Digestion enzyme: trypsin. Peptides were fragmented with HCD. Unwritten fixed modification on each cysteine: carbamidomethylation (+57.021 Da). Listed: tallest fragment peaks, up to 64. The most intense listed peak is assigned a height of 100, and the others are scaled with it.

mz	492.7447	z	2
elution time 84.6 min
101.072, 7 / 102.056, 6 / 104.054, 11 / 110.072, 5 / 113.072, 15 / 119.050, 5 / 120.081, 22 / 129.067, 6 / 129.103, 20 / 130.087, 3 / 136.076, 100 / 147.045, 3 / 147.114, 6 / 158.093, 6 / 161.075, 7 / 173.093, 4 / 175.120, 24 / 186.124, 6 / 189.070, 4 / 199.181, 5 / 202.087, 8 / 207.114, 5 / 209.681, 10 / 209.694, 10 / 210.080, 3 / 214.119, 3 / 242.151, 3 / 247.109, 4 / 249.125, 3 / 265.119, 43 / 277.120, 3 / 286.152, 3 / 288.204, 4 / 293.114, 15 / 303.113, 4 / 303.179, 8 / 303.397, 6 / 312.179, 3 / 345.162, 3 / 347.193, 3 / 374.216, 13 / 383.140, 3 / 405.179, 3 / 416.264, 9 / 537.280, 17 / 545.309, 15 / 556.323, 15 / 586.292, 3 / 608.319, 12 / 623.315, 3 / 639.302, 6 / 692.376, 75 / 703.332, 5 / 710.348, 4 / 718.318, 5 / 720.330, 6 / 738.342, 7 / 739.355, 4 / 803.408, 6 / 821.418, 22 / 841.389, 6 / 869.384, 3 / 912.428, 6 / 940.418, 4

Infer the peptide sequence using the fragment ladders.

Precursor m/z 492.7447 at 2+ works out to 983.475 Da neutral mass.

y ladder from the C-terminus, baseline water + proton = 19.018:
y1 175.120: +156.102 = R
y2 288.204: +113.084 = L/I
y3 416.264: +128.060 = Q
y4 545.309: +129.045 = E
y5 692.376: +147.067 = F
y6 821.418: +129.042 = E
MH+ minus the last y ion: 163.06 = Y

We match the spectrum to YEFEQLR, calculated mass 983.471 Da. The steps do not tell L from I, so the letters chosen there are not shown by the ladders.

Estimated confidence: 99%
Explained peaks: imm. Q 101.07 | imm. E 102.06 | imm. F 120.08 | imm. Y 136.08 | y1-NH3+ 158.09 | y1+ 175.12 | int(QL) 242.15 | int(EF-CO) 249.13 | a2+ 265.12 | int(EF) 277.12 | y2+ 288.20 | b2+ 293.11 | int(FEQ) 405.18 | y3+ 416.26 | y4+ 545.31 | y5+ 692.38 | y6-H2O+ 803.41 | y6+ 821.42